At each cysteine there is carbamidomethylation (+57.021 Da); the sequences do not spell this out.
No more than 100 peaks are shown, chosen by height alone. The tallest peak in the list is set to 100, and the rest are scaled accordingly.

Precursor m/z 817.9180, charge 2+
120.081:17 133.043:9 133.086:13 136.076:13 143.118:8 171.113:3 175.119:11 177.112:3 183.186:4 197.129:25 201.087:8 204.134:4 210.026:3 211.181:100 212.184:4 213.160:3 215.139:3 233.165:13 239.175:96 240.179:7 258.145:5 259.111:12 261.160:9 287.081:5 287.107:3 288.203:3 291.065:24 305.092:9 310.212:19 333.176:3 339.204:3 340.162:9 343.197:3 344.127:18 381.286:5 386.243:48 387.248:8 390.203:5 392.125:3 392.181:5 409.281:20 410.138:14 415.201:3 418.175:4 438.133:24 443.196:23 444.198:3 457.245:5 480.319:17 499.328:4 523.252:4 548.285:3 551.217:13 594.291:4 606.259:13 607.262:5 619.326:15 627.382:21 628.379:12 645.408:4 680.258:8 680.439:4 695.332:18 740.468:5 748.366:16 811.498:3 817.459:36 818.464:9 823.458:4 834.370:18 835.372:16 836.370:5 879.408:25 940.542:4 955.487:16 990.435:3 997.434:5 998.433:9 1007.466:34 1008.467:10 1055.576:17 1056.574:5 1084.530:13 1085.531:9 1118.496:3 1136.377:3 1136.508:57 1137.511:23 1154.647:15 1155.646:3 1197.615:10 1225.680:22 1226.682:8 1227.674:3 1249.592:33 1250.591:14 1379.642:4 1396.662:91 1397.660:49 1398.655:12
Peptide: (+26)-VIFIEQMEALMER (moderate, 80%) / something unlisted (very low, 20%)
Observed mass: 1633.821 Da
Peak assignments:
175.12	y1
548.29	y4
619.33	y5
748.37	y6
879.41	y7
1007.47	y8
1136.51	y9
1249.59	y10
1396.66	y11
239.18	b2
386.24	b3
499.33	b4
418.18	y3-NH3
990.44	y8-NH3
1118.50	y9-H2O
1379.64	y11-NH3
211.18	a2
201.09	internal EA
233.17	internal IF-CO
261.16	internal IF
390.20	internal FIE
120.08	imm F
212.18	a2 M+1
240.18	b2 M+1
387.25	b3 M+1
1008.47	y8 M+1
1137.51	y9 M+1
1250.59	y10 M+1
1397.66	y11 M+1
1398.66	y11 M+2

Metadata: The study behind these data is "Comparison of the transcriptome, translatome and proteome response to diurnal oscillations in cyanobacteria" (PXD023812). In terms of species, the sample is from Synechocystis sp. PCC 6803 substr. GT-I. Recorded for this sample: strain: PCC 6803 substrain GT-I; material: cells; medium: BG-11; setting: turbidostat photobioreactor, artificial day-night light regime, 7% CO2. Proteins were proteolysed with trypsin. The measurements used Q Exactive HF as the mass spectrometer and HCD for fragmentation.